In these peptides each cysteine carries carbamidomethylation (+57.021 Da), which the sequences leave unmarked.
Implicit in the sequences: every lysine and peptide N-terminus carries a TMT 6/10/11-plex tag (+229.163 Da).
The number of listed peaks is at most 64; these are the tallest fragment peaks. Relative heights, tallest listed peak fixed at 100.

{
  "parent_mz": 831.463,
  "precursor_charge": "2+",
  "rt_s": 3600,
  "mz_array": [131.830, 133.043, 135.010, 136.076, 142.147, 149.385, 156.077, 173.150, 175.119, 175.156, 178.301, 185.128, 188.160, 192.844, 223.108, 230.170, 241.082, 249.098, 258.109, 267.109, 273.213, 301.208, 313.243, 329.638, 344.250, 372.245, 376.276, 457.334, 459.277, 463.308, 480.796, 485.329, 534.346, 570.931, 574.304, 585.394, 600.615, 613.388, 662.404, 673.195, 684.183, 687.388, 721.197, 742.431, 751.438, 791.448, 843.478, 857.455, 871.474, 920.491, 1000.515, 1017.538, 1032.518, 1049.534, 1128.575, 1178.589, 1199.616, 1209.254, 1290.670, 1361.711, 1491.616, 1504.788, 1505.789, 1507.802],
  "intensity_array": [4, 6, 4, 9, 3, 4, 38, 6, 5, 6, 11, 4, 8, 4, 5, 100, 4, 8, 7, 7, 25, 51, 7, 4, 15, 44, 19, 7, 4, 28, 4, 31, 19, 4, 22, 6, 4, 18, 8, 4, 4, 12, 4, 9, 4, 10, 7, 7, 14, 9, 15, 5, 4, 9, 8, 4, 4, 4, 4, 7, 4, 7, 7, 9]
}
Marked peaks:
int AL	185.128
whole tag	230.170
int QE	258.109
a1	273.213
b1	301.208
a2	344.250
b2	372.245
y1	376.276
a3	457.334
y2	463.308
b3	485.329
y3	534.346
a4	585.394
b4	613.388
y4	662.404
b5	742.431
y5	791.448
a6	843.478
b6	871.474
y6	920.491
b7	1000.515
y7	1049.534
b8	1128.575
b9	1199.616
y9	1290.670
y10	1361.711
Proposed peptides:
#1 AALQEEEQASK | secure, 99%
Calculated monoisotopic mass: 1660.9038 Da
Bonds covered: 10 of 10
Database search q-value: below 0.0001
Taxon: Mus musculus
Observed mass: 1660.911 Da
Order taken from the database: none

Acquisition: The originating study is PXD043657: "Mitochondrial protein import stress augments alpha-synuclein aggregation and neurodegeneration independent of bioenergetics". The sample originates from Mus musculus. Mouse model of Parkinson disease expressing A53T alpha-synuclein was compared with the same model carrying a mild mitochondrial protein import clogger (Ant1 mutant). Detergent-insoluble fractions of spinal cord were analysed by TMT proteomics to find co-aggregating mitochondrial proteins. Sample details: material: spinal cord, Triton X-100 insoluble fraction; extract: 0.5% Triton X-100 insoluble fraction. Protein digestion was performed with trypsin. Spectrometer: Orbitrap Fusion Lumos.